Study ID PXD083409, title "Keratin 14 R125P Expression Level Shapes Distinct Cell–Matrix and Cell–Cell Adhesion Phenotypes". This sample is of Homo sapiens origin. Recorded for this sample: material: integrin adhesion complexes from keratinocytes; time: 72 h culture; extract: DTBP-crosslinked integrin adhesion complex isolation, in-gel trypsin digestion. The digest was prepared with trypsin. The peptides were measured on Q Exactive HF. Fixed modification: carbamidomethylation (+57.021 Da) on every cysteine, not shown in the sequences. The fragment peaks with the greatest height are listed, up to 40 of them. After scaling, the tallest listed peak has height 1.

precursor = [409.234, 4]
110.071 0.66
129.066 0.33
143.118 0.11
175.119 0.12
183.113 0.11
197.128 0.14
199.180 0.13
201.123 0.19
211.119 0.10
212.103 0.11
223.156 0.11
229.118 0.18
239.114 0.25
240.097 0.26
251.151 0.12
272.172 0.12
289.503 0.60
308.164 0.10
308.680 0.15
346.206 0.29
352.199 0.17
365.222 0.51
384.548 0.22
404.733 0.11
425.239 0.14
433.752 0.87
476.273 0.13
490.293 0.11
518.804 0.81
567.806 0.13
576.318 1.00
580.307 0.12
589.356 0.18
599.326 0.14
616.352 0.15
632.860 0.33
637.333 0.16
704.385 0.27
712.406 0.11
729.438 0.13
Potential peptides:
1. QQILDGLHLTSRPR: secure, 99%
Chemical formula: C70H120N24O21
Matched intensity: 83%
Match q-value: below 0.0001
Protein match: Inhibin beta E chain (INHBE, P58166)
Residues: 49-62
Protein's organism: Homo sapiens
Precursor neutral mass: 1632.907 Da
Labelled peaks:
110.071  imm H
175.119  y1
201.123  internal-LD-CO
223.156  internal-LH-CO
229.118  internal-LD
239.114  b2-H2O
240.097  b2-NH3
251.151  internal-LH
272.172  y2
289.503  y7^3+
308.680  y5^2+
346.206  y9^3+
352.199  b3-H2O
365.222  y6^2+
384.548  y10^3+
404.733  p-H2O^4+
425.239  y7-NH3^2+
433.752  y7^2+
490.293  y8^2+
518.804  y9^2+
567.806  y10-NH3^2+
576.318  y10^2+
580.307  b5-H2O
599.326  y5-NH3
616.352  y5
632.860  y11^2+
637.333  b6-H2O
712.406  y6-NH3
729.438  y6